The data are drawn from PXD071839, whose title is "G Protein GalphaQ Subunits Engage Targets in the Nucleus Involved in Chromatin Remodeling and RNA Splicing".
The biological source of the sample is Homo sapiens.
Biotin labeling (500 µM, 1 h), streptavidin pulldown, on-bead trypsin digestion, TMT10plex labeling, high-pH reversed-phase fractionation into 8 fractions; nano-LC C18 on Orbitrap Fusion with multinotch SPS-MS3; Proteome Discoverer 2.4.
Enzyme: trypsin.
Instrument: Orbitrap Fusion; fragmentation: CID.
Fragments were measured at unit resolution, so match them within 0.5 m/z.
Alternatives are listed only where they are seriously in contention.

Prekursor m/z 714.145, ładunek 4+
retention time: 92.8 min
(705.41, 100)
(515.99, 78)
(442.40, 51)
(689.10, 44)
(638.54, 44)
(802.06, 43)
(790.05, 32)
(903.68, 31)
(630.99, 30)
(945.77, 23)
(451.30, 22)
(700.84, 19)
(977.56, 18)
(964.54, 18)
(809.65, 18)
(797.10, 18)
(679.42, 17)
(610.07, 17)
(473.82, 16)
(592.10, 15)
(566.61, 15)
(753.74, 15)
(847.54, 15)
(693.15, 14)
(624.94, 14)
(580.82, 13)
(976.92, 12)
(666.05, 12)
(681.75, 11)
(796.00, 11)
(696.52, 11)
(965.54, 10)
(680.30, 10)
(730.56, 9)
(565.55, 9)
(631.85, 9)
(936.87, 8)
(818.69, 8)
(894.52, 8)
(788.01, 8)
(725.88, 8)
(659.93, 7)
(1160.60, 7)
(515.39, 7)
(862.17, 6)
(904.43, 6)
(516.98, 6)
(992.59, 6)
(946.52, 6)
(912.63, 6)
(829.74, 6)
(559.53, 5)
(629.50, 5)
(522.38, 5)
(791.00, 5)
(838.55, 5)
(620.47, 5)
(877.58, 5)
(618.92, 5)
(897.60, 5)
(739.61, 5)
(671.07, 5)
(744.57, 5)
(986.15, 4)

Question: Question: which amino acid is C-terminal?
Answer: K (lysine).

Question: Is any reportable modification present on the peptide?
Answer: Yes, the following: a TMTpro tag on the N-terminus, a TMTpro tag on K18 and a TMTpro tag on K19.

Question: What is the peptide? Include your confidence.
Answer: (tmtpro)-SAESPTSPVTSETGSTFK(tmtpro)K(tmtpro)
ID confidence: 99%

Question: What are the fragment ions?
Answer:
451.30,y1
442.40,y2 2+
515.99,y3 2+
566.61,y4 2+
610.07,y5 2+
638.54,y6 2+
689.10,y7 2+
753.74,y8 2+
797.10,y9 2+
847.54,y10 2+
565.55,y10 3+
945.77,y12 2+
630.99,y12 3+
679.42,b4
877.58,b6
964.54,b7
1160.60,b9
580.82,b9 2+
739.61,b12 2+
790.05,b13 2+
818.69,b14 2+
862.17,b15 2+
912.63,b16 2+
986.15,b17 2+
666.05,b11-H2O 2+
730.56,b12-H2O 2+
809.65,b14-H2O 2+
903.68,b16-H2O 2+
680.30,b4 isotope
965.54,b7 isotope

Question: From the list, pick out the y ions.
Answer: y1, y2, y3, y4, y5, y6, y7, y8, y9, y10 and y12.